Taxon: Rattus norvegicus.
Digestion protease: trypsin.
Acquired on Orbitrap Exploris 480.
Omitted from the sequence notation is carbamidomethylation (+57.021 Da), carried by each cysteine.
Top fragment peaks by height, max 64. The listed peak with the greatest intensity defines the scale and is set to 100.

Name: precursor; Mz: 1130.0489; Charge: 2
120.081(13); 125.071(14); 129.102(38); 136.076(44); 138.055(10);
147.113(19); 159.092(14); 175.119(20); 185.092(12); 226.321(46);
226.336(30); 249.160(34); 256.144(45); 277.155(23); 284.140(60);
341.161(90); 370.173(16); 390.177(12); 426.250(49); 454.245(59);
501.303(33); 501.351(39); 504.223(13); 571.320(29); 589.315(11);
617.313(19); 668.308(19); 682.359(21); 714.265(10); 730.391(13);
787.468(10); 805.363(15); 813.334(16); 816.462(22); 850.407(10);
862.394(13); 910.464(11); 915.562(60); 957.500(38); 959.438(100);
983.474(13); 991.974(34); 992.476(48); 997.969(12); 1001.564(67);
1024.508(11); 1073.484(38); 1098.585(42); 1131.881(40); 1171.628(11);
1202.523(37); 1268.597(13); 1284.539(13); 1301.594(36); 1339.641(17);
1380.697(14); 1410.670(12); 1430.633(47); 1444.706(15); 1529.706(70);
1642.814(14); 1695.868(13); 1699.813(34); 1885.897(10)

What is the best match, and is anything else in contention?
* LYPWGIVEVENPGHCDFVK, probability 0.99

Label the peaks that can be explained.
147.113 = y1+, 668.308 = y5+, 805.363 = y6+, 862.394 = y7+, 959.438 = y8+, 1073.484 = y9+, 1202.523 = y10+, 1301.594 = y11+, 1430.633 = y12+, 1529.706 = y13+, 1699.813 = y15+, 850.407 = y15++, 1885.897 = y16+, 991.974 = y17++, 277.155 = b2+, 617.313 = b5+, 730.391 = b6+, 129.102 = y1-H2O+, 983.474 = y17-NH3++, 1380.697 = b12-NH3+, 249.160 = a2+, 589.315 = a5+, 341.161 = int. PWG, 454.245 = int. PWGI, 504.223 = int. YPWG, 682.359 = int. PWGIVE, 714.265 = int. PGHCDF, 120.081 = imm F, 136.076 = imm Y, 159.092 = imm W, 992.476 = y17++ isotope

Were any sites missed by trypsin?
There are none.